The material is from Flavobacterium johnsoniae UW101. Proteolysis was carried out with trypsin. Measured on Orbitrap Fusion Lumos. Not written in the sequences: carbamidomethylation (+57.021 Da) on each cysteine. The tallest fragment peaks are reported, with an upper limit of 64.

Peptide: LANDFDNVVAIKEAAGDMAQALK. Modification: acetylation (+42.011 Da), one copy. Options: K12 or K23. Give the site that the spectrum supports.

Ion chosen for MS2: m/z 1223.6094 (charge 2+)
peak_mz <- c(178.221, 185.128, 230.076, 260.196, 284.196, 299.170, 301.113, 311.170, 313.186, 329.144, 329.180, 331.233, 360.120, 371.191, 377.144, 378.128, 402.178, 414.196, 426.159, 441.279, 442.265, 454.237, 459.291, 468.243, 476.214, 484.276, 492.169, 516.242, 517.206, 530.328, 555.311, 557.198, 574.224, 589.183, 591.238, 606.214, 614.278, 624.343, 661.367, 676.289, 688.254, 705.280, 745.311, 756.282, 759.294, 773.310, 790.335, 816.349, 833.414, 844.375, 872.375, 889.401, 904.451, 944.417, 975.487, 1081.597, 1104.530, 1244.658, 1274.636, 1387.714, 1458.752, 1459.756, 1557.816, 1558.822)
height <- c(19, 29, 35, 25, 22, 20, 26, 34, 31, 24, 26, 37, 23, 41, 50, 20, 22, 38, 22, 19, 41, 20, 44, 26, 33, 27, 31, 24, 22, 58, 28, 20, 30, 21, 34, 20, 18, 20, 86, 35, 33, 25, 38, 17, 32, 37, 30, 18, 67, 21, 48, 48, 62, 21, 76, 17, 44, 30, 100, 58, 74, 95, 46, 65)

A fit to y6 at 661.367, y8 at 833.414 and y10 at 975.487 is obtained with K12 and not with K23. Site: K12. Peptide: LANDFDNVVAIK(+42.01)EAAGDMAQALK.

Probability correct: 0.90
Peak labels: [(1274.64, "y12"), (1459.76, "y14+i"), (661.37, "y6"), (975.49, "y10"), (1458.75, "y14"), (833.41, "y8"), (1558.82, "y15+i"), (904.45, "y9"), (530.33, "y5"), (1387.71, "y13"), (377.14, "internal NDF"), (872.38, "b8-17"), (889.40, "b8"), (1557.82, "y15"), (1104.53, "y11"), (459.29, "y4"), (442.27, "y4-17"), (371.19, "internal K(+42.01)EA"), (414.20, "b4"), (331.23, "y3"), (773.31, "b7-17"), (676.29, "b6"), (230.08, "internal ND"), (476.21, "internal FDNV"), (492.17, "internal NDFD"), (313.19, "internal NVV"), (790.34, "b7"), (185.13, "b2"), (484.28, "internal AIK(+42.01)E"), (301.11, "internal AND"), (260.20, "y2"), (329.14, "internal DNV"), (402.18, "internal MAQA"), (284.20, "internal IK(+42.01)"), (378.13, "internal DFD"), (299.17, "b3"), (441.28, "y4-18")]